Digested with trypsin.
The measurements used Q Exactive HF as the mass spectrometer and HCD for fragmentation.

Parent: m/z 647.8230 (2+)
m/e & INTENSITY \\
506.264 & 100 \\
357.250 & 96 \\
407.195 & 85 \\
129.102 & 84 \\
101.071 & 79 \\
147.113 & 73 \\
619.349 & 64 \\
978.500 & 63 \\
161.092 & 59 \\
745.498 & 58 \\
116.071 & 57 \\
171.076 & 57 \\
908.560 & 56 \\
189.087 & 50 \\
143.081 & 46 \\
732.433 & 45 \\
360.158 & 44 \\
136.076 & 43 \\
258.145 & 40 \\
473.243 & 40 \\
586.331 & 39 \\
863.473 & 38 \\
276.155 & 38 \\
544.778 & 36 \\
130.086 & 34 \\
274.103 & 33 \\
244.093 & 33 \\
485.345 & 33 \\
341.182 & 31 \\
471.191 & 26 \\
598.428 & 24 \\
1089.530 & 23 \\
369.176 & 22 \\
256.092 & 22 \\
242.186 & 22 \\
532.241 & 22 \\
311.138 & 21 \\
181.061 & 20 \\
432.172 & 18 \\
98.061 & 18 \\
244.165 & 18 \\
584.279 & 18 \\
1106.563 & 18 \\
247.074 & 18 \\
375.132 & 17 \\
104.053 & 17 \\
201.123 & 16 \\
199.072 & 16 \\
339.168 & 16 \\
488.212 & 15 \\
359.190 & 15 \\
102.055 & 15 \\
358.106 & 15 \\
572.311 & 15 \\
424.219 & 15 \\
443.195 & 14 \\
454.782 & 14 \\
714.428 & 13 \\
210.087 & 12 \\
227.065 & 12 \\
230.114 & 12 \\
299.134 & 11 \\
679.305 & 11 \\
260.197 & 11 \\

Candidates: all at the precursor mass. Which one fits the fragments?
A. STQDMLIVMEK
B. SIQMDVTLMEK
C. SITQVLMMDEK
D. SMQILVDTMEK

Answer: A, STQDMLIVMEK. The number of matched b and y ions is 11 for A, 4 for B, 3 for C and 3 for D.

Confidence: high
Peak labels: 101.071 (immonium Q); 102.055 (immonium E); 104.053 (immonium M); 129.102 (y1-H2O); 130.086 (y1-NH3); 147.113 (y1); 161.092 (a2); 171.076 (b2-H2O); 189.087 (b2); 230.114 (internal TQ); 244.093 (internal QD); 247.074 (internal DM); 258.145 (y2-H2O); 276.155 (y2); 299.134 (b3-H2O); 360.158 (internal DML); 375.132 (internal QDM); 407.195 (y3); 432.172 (b4); 473.243 (internal DMLI); 506.264 (y4); 544.778 (y9-H2O^2); 619.349 (y5); 714.428 (y6-H2O); 732.433 (y6); 863.473 (y7); 978.500 (y8); 1089.530 (y9-NH3); 1106.563 (y9)
Apparently also in the isolation window: ESGLYFLKPLK/2 at m/z 647.87, with 260.197 (y2); 274.103 (b3); 357.250 (y3); 485.345 (y4); 598.428 (y5); 745.498 (y6); 908.560 (y7)